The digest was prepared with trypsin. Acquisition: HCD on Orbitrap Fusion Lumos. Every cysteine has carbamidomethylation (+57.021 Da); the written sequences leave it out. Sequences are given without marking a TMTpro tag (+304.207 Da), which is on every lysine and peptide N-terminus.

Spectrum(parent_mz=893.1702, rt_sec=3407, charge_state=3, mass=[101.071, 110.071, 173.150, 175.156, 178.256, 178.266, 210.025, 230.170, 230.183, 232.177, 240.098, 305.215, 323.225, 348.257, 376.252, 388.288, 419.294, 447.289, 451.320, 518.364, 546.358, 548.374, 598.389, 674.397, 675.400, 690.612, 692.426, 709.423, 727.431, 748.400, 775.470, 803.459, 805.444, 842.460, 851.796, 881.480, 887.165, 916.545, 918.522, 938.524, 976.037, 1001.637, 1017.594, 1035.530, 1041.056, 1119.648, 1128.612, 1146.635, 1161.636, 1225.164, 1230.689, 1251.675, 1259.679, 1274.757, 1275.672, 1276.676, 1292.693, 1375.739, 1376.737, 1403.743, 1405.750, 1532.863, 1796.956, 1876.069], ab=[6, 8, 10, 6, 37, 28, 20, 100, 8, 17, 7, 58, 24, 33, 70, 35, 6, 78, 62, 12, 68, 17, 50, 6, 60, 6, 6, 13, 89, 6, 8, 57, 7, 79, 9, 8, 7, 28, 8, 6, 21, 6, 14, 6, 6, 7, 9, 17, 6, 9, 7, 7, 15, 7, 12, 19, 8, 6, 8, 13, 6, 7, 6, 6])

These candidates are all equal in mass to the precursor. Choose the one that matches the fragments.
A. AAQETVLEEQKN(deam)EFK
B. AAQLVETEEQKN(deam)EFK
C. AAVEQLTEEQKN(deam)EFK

Answer: C, AAVEQLTEEQKN(deam)EFK. The b and y ion matches total 14 for A, 15 for B and 18 for C.

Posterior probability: 0.99
Identified fragments:
101.071	imm(Q)
305.215	cleaved tag
348.257	a1
376.252	b1
419.294	a2
447.289	b2
451.320	y1
518.364	a3
546.358	b3
598.389	y2
675.400	b4
709.423	y3-H2O
727.431	y3
803.459	b5
805.444	int EQKN(deam)
842.460	y4
881.480	y9++
887.165	prec-H2O+++
916.545	b6
918.522	b11++
976.037	b12++
1017.594	b7
1146.635	b8
1274.757	y5
1275.672	b9
1276.676	b9 isotope
1375.739	a10
1376.737	a10 isotope
1403.743	b10